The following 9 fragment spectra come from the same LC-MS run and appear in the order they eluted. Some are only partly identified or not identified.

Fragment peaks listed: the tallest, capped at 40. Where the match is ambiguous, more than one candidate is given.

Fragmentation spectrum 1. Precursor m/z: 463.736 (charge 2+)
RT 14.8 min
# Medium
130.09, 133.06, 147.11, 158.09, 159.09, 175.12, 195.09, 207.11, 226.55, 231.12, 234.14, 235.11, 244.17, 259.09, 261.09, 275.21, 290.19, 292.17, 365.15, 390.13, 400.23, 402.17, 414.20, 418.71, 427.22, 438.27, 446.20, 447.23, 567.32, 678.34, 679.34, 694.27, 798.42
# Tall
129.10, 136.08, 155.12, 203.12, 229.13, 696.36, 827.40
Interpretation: VMEEYKK
Chance of being right: 0.98
PTMs: none
Intensity explained: 61%
Taxon: Fervidobacterium pennivorans
Measured neutral mass: 925.457 Da
Matched peaks: 129.10: y1-H2O; 130.09: y1-NH3; 136.08: imm(Y); 147.11: y1; 203.12: a2; 231.12: b2; 259.09: internal EE; 261.09: internal ME; 275.21: y2; 292.17: internal YK; 390.13: internal MEE; 414.20: y6^2; 438.27: y3; 567.32: y4; 678.34: y5-H2O; 679.34: y5-NH3; 696.36: y5; 827.40: y6

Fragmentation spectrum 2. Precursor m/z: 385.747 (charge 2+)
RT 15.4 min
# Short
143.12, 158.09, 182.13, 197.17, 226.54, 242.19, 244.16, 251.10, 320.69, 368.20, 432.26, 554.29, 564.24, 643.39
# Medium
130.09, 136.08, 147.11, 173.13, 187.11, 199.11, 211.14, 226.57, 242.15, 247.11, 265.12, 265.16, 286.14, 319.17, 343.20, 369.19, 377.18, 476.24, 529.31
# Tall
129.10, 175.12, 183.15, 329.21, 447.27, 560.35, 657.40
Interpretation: IPIGSRK
Chance of being right: 0.75
Measured neutral mass: 769.479 Da
Matched peaks: 129.10: y1-H2O; 130.09: y1-NH3; 147.11: y1; 183.15: a2; 211.14: b2; 320.69: y6-NH3^2; 329.21: y6^2; 447.27: y4; 560.35: y5; 657.40: y6

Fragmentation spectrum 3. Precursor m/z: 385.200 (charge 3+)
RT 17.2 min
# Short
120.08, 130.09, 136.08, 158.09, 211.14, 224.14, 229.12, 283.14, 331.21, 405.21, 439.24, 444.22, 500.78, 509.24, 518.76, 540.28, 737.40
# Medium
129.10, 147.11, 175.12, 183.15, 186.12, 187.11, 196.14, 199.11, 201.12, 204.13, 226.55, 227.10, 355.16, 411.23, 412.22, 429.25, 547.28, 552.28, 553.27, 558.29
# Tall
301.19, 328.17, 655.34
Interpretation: unidentified
Measured neutral mass: 1152.578 Da

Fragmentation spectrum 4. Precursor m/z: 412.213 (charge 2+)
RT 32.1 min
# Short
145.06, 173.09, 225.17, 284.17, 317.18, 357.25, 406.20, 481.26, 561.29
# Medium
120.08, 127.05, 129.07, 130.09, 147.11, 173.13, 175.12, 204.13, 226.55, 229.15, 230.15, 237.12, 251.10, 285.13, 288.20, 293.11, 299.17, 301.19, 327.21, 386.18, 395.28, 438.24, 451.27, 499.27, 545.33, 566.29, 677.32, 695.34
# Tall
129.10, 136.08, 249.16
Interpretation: no reliable match
Measured neutral mass: 822.411 Da

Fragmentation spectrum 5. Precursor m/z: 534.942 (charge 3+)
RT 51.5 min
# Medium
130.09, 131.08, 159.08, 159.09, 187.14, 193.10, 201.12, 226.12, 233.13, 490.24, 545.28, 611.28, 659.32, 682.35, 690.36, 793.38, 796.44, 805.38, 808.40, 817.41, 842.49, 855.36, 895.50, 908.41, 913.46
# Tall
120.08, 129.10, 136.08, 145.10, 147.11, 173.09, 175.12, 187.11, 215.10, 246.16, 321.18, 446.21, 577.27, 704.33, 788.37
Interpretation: IKEQLGEDISWER
Chance of being right: 0.90
PTMs: none
Intensity explained: 19%
Taxon: Fervidobacterium pennivorans
Measured neutral mass: 1601.804 Da
Matched peaks: 159.09: imm(W); 175.12: y1; 490.24: y3; 577.27: y4; 690.36: y5; 805.38: y6; 913.46: b8

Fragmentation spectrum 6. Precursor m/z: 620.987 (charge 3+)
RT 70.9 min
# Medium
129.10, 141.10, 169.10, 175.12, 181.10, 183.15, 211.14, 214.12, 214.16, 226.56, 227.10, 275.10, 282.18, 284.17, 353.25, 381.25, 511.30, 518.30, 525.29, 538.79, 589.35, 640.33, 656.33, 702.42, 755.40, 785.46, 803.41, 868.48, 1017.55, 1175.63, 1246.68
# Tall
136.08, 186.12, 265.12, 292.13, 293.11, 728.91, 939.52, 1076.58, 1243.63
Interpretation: no reliable match
Measured neutral mass: 1859.939 Da
Part of the spectrum fits: YELPLAVHAIVMGGHVR, charge 3, m/z 621.34; its peaks: 175.12: y1; 293.11: b2; 525.29: y5; 656.33: y6; 755.40: y7; 868.48: y8; 939.52: y9; 1076.58: y10; 1246.68: y12

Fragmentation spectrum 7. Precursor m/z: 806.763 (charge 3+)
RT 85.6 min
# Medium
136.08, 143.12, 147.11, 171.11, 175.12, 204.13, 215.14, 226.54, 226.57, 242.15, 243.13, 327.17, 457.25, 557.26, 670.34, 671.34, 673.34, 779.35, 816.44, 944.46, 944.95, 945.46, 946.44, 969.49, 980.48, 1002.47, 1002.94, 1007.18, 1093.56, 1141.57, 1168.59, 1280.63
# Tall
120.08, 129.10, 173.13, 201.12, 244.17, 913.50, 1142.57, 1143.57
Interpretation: none found
Measured neutral mass: 2417.267 Da

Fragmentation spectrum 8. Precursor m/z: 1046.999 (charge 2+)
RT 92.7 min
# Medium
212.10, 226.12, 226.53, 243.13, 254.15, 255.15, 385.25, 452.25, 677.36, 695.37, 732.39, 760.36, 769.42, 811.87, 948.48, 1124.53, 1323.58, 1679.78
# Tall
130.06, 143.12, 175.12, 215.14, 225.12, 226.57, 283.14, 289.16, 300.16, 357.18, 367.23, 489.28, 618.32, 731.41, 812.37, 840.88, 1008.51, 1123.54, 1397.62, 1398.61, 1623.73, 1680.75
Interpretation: no confident match
Measured neutral mass: 2091.983 Da

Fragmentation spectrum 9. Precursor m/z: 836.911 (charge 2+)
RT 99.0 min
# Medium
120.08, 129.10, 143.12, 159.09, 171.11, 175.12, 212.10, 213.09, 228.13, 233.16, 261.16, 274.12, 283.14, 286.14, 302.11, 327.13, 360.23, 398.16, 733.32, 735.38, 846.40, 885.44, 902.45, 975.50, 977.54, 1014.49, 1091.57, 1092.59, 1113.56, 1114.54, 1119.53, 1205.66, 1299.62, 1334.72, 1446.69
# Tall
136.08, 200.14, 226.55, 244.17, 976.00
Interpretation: no confident match
Measured neutral mass: 1671.807 Da

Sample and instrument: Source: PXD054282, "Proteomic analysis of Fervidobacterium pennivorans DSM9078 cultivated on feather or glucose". The sample was taken from Fervidobacterium pennivorans DSM 9078. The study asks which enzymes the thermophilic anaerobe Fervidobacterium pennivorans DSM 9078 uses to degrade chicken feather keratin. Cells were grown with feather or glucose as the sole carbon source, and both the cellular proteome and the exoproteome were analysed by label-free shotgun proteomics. The sample: strain: DSM 9078; genome: CP003260. The peptides result from digestion with trypsin. Instrument = Orbitrap Exploris 480.